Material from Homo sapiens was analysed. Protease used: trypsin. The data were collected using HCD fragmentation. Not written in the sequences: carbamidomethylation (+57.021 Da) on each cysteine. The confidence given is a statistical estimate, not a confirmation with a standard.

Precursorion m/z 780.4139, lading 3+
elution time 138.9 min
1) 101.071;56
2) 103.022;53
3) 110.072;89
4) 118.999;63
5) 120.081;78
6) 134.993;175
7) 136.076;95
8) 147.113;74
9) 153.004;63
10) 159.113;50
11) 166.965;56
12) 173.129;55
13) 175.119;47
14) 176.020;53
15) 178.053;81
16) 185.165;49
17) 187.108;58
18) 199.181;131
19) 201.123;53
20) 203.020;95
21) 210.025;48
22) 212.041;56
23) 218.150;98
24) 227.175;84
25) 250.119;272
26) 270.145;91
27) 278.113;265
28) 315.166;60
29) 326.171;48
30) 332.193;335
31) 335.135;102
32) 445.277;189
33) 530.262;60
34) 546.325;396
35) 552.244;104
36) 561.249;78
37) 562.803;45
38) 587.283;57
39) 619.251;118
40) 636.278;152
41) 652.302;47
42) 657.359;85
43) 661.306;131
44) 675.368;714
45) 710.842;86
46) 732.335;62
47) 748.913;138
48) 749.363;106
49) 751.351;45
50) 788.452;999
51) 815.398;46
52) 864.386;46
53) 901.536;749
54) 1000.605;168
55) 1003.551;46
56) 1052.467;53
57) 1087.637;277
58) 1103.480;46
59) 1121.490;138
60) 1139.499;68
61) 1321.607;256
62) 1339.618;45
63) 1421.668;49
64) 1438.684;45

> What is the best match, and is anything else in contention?
* NYGPGFIDSTSLSVLIETLNAK, probability 0.99

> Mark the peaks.
- 120.08: imm. F
- 136.08: imm. Y
- 147.11: y(1)
- 159.11: int SV-CO
- 187.11: int SV
- 199.18: int LI-CO
- 201.12: y(2)-NH3
- 218.15: y(2)
- 227.18: int LI
- 250.12: a(2)
- 278.11: b(2)
- 315.17: y(3)-NH3
- 332.19: y(3)
- 335.14: b(3)
- 445.28: y(4)
- 530.26: int PGFID
- 546.33: y(5)
- 619.25: b(6)-NH3
- 636.28: b(6)
- 657.36: y(6)-H2O
- 675.37: y(6)
- 732.34: b(7)-NH3
- 749.36: b(7)
- 788.45: y(7)
- 864.39: b(8)
- 901.54: y(8)
- 1000.61: y(9)
- 1052.47: b(10)
- 1087.64: y(10)
- 1121.49: b(11)-H2O
- 1139.50: b(11)
- 1321.61: b(13)-H2O
- 1339.62: b(13)
- 1421.67: b(14)-NH3
- 1438.68: b(14)

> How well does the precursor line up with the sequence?
A theoretical m/z of 780.4092 puts the error at +6.1 ppm.